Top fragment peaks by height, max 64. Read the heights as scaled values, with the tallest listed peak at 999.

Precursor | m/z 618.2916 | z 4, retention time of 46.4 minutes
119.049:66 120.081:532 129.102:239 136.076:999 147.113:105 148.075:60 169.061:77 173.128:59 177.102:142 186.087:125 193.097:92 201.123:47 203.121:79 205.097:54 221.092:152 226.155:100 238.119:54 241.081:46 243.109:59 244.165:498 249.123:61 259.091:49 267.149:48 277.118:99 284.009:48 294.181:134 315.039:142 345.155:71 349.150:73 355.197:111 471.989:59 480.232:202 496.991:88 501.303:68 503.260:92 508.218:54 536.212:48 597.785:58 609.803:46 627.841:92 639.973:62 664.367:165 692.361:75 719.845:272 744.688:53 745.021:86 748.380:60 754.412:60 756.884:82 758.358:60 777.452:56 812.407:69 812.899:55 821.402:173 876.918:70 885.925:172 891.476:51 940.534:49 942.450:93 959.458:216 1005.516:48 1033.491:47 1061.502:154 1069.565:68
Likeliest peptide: YGQGFFEEEEGKEYIYKEPK - firm
PTMs: none
Theoretical neutral mass: 2469.1376 Da
Error: -0.1 ppm
Taxon: Homo sapiens
Order not shown by the fragments: Y1-G2, G4-F5, G11-K12, E13-Y14, K17-E18
Peaks accounted for: 136.076 (Y immonium) | 120.081 (F immonium) | 244.165 (y2) | 129.102 (y1-H2O) | 959.458 (y15 2+) | 821.402 (y13 2+) | 885.925 (y14 2+) | 664.367 (y5) | 1061.502 (y17 2+) | 221.092 (b2) | 177.102 (internal-GF-CO) | 186.087 (internal-GQ) | 355.197 (y3-H2O) | 147.113 (y1) | 226.155 (y2-H2O) | 277.118 (internal-FE) | 627.841 (y10 2+) | 193.097 (a2) | 756.884 (y12 2+) | 692.361 (y11 2+) | 349.150 (b3) | 876.918 (y14-H2O 2+) | 501.303 (y4) | 1069.565 (y8) | 639.973 (y15 3+) | 249.123 (internal-FE-CO) | 243.109 (internal-GQG) | 777.452 (y6) | 205.097 (internal-GF) | 259.091 (internal-EE) | 536.212 (b5-NH3) | 241.081 (internal-EE-H2O)

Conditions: The specimen is from Homo sapiens. Fragmentation by HCD.